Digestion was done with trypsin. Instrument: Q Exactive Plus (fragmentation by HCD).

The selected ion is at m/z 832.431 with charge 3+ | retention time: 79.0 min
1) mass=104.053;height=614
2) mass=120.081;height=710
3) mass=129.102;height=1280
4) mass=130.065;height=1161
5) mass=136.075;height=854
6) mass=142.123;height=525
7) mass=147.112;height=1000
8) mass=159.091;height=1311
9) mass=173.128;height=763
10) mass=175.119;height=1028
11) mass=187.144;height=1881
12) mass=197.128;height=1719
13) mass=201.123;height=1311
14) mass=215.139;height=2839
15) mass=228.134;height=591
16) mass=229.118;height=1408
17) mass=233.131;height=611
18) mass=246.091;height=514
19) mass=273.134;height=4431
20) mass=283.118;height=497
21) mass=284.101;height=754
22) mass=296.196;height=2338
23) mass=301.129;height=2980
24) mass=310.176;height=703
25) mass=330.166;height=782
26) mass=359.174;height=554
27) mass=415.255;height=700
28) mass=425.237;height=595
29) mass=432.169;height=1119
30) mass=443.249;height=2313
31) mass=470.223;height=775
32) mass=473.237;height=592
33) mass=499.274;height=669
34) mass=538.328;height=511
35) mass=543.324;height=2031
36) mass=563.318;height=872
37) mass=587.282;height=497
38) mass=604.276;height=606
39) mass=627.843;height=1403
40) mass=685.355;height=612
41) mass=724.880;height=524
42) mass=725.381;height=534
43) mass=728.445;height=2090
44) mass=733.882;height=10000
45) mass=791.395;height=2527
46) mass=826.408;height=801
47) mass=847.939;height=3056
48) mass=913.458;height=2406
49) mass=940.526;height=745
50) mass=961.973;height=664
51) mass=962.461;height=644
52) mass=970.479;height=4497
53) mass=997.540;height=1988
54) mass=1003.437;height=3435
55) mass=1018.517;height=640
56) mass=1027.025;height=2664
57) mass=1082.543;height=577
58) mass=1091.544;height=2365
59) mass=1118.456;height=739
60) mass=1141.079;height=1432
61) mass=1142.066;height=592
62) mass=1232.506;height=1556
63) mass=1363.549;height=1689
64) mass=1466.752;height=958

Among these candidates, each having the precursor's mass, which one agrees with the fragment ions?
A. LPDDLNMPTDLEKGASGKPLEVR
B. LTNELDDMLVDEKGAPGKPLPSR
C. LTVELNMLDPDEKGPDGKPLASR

Answer C: LTVELNMLDPDEKGPDGKPLASR. b and y ions matched to peaks: 1 for A, 3 for B and 20 for C.

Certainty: 99%
Explained peaks: y14++ at 733.882, y18++ at 970.479, y16++ at 847.939, b2 at 215.139, y19++ at 1027.025, y15++ at 791.395, y17++ at 913.458, y20++ at 1091.544, b3-H2O at 296.196, b4 at 443.249, y7 at 728.445, y5 at 543.324, y10 at 997.540, a2 at 187.144, b2-H2O at 197.128, y21++ at 1141.079, int(VE) at 229.118, y12++ at 627.843, int(TV) at 201.123, y1 at 175.119, y14 at 1466.752, y11++ at 563.318, int(TVE) at 330.166, int(PDEK) at 470.223, int(TV-CO) at 173.128, y9 at 940.526, a4 at 415.255, y10++ at 499.274, y18-NH3++ at 961.973, y19-NH3++ at 1018.517, M immonium at 104.053, y13++ at 685.355, b4-H2O at 425.237, int(LN) at 228.134, y20-H2O++ at 1082.543, int(LNM) at 359.174, y14-H2O++ iso1 at 725.381, y14-H2O++ at 724.880, int(NM) at 246.091, b5-H2O at 538.328